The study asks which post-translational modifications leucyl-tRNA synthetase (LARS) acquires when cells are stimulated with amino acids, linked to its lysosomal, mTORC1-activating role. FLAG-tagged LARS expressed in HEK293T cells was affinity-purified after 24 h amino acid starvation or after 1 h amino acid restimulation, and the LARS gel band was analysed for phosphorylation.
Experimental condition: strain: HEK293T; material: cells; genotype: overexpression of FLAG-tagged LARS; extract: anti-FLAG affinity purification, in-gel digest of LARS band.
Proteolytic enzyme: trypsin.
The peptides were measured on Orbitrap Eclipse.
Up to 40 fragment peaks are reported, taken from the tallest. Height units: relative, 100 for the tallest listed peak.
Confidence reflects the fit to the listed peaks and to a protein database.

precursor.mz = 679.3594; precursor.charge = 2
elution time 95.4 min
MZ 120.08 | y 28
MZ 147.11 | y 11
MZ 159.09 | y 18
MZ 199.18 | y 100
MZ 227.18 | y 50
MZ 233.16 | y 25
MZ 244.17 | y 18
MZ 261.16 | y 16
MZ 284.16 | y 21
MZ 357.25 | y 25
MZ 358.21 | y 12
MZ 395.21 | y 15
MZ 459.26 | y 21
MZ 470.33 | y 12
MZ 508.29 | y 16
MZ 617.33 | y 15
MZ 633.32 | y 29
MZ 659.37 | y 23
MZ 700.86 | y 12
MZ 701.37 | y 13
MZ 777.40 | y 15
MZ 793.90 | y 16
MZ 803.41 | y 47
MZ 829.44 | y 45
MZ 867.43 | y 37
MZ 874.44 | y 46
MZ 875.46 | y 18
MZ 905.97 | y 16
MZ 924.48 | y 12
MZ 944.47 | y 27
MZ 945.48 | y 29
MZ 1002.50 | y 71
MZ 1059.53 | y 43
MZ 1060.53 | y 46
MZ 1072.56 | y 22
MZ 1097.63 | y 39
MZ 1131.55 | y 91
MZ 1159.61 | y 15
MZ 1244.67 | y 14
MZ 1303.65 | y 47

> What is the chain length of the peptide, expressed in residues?
Its length is 12 residues.

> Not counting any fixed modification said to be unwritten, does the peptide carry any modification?
No reportable modification.

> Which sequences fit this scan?
LLEGAAWEEALR
ID confidence: 99%

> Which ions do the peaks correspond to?
617.33: y5+, 803.41: y6+, 874.44: y7+, 945.48: y8+, 1002.50: y9+, 1131.55: y10+, 227.18: b2+, 199.18: a2+, 159.09: imm(W)

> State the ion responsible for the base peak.
Ion: a2+. m/z: 199.18. Corresponds to the first 2 residues (LL), charge 1+, minus CO.